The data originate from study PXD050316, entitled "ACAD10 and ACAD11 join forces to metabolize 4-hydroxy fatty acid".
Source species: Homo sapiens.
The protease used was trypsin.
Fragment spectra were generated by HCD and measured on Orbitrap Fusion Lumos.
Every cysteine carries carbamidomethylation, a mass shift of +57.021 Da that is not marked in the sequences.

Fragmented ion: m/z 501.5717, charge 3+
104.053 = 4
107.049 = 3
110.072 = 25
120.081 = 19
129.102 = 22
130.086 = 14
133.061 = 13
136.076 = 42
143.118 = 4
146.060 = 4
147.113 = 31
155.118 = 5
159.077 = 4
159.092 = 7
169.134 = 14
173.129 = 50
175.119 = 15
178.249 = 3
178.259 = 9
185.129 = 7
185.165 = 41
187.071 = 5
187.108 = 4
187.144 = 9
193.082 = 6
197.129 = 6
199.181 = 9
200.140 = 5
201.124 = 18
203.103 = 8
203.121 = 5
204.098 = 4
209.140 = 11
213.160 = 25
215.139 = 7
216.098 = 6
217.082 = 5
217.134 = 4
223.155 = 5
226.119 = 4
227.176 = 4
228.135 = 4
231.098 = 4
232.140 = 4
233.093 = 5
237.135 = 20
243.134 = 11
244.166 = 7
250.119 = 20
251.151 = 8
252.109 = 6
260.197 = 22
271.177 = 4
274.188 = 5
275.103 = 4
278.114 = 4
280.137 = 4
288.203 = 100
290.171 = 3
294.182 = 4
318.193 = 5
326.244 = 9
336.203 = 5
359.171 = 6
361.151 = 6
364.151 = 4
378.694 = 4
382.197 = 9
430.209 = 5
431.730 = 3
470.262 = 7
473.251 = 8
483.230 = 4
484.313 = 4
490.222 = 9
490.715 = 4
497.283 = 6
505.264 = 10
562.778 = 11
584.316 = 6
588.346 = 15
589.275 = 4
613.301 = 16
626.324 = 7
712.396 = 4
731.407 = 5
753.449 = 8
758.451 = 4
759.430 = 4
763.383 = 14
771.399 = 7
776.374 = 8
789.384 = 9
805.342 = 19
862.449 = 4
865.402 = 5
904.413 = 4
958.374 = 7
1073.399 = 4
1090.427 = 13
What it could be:
* NYTDFVHEHNVK, 0.99
Modified residues: none; Precursor error: -1.1 ppm; Explained intensity: 27%; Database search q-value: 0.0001; Taxon: Homo sapiens
Peaks accounted for: 110.072: imm H | 120.081: imm F | 129.102: y1-H2O | 130.086: y1-NH3 | 136.076: imm Y | 147.113: y1 | 250.119: a2 | 278.114: b2 | 361.151: b3-H2O | 364.151: internal TDF | 382.197: y6²⁺ | 431.730: y7²⁺ | 497.283: y4 | 505.264: y8²⁺ | 562.778: y9²⁺ | 613.301: y10²⁺ | 626.324: y5 | 763.383: y6 | 862.449: y7